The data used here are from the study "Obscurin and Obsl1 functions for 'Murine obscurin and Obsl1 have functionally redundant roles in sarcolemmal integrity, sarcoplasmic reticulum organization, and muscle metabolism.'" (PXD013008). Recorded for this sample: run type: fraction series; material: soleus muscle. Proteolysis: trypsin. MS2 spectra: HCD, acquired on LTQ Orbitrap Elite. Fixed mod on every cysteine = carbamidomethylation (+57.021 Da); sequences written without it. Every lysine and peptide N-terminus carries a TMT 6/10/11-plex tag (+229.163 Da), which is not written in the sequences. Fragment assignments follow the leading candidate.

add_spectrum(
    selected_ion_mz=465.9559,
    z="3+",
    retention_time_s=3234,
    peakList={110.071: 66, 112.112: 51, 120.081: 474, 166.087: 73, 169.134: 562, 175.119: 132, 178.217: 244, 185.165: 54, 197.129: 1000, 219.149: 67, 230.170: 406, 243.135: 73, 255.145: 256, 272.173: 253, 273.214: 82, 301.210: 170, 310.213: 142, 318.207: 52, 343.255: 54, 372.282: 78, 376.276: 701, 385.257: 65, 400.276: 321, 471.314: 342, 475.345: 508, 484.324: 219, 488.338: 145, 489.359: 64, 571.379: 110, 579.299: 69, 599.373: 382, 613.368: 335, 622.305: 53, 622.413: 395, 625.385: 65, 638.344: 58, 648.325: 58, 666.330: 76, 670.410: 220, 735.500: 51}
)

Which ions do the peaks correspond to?
175.119: y1 | 230.170: tag ion | 255.145: y2-NH3 | 272.173: y2 | 273.214: a1 | 301.210: b1 | 310.213: internal VIP | 372.282: a2 | 385.257: y3 | 400.276: b2 | 471.314: b3 | 484.324: y4 | 571.379: a4 | 599.373: b4 | 613.368: y5 | 670.410: b5

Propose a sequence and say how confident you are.
AVAQALEVIPR
P(correct): 99%

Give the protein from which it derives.
T-complex protein 1 subunit gamma (Cct3, P80318), residues 439 to 449.